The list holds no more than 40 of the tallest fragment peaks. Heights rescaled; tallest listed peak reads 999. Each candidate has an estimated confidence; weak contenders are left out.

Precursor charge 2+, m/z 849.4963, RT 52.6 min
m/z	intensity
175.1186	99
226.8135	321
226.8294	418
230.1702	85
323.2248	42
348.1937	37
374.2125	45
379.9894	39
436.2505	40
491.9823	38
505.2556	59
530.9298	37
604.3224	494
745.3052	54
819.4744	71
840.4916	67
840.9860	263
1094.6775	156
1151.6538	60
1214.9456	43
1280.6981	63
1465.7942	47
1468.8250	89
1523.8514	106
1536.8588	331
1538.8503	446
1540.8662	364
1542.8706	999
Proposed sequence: (tmtpro)-LEK(tmtpro)DVMAQR (high, 99%)
Calculated mass: 1696.9791 Da; Mass error: -0.6 ppm; Share of listed intensity explained: 27%; Backbone bonds with an ion: 6 of 8; Measured neutral mass: 1696.978 Da; Order not shown by the fragments: K3-D4, A7-Q8
Labelled peaks:
175.1186	99	y1
226.8135	321	unassigned
226.8294	418	unassigned
230.1702	85	unassigned
323.2248	42	unassigned
348.1937	37	unassigned
374.2125	45	y3
379.9894	39	unassigned
436.2505	40	unassigned
491.9823	38	unassigned
505.2556	59	y4
530.9298	37	unassigned
604.3224	494	y5
745.3052	54	unassigned
819.4744	71	unassigned
840.4916	67	precursor-H2O²⁺
840.9860	263	precursor-NH3²⁺
1094.6775	156	b4
1151.6538	60	y7
1214.9456	43	unassigned
1280.6981	63	y8
1465.7942	47	unassigned
1468.8250	89	unassigned
1523.8514	106	unassigned
1536.8588	331	unassigned
1538.8503	446	unassigned
1540.8662	364	unassigned
1542.8706	999	unassigned

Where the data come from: Proteolysis: trypsin. Spectra were acquired on Orbitrap Fusion Lumos.